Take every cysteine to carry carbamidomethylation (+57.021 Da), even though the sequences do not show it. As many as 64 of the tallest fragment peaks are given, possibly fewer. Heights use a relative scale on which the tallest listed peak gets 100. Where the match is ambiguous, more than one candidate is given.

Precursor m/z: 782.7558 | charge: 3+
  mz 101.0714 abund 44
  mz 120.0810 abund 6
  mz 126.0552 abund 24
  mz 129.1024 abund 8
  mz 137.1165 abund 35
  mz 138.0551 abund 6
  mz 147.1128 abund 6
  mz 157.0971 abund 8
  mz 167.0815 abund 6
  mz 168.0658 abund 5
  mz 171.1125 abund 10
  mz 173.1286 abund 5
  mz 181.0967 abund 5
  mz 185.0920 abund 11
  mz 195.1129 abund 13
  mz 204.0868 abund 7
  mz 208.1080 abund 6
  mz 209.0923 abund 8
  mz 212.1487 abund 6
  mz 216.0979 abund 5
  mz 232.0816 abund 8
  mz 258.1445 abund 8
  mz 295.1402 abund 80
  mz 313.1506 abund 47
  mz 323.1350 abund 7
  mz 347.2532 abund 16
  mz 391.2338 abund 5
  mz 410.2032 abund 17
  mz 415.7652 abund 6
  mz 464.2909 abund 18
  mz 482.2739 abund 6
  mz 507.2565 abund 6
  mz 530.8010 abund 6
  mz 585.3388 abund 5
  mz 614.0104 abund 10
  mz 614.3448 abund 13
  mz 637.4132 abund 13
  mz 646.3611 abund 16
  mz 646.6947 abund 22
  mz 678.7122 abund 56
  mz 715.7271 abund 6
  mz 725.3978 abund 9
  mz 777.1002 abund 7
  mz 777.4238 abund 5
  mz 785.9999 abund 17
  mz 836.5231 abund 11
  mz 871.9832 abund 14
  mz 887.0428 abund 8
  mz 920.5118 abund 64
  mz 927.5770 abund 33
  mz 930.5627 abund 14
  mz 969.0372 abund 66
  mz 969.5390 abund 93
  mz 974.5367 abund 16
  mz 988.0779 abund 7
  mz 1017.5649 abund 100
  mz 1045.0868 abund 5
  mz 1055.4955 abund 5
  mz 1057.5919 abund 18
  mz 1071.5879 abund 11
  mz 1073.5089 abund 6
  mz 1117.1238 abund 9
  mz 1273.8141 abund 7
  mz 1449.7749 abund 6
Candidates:
1. PSQPPPPPVPHLQPMSQITGLK | 90%
Modified residues: none; Monoisotopic mass: 2345.2566 Da; Protein match: 3',5'-cyclic-AMP phosphodiesterase 4A (PDE4A, P27815); Location: 318-339; Organism: Homo sapiens; Neutral mass: 2345.246 Da; Order not fixed by the main ion series: P1-S2, P7-V9, P10-Q13, P14-L21
Assigned peaks: 1017.5649 is y19++, 969.5390 is y18++ isotope, 295.1402 is b3-H2O, 969.0372 is y18++, 920.5118 is y17++, 678.7122 is y19+++, 313.1506 is b3, 101.0714 is Imm-Q, 410.2032 is b4, 974.5367 is y9, 871.9832 is y16++, 195.1129 is int(PP), 185.0920 is b2, 171.1125 is int(GL), 725.3978 is y13++, 157.0971 is a2, 129.1024 is y1-H2O, 147.1128 is y1, 167.0815 is b2-H2O, 507.2565 is b5, 391.2338 is int(PPPV), 585.3388 is int(PPPPPV), 216.0979 is int(SQ)

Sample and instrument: Material from Homo sapiens was analysed. The sample: material: cells; strain: 143B.TK- and its rho0 derivative (mixed); method: SILAC labelling, Q Exactive; silac mix: rho0 cells versus parental 143B.TK- cells. For digestion, trypsin was used. Frag. method: HCD.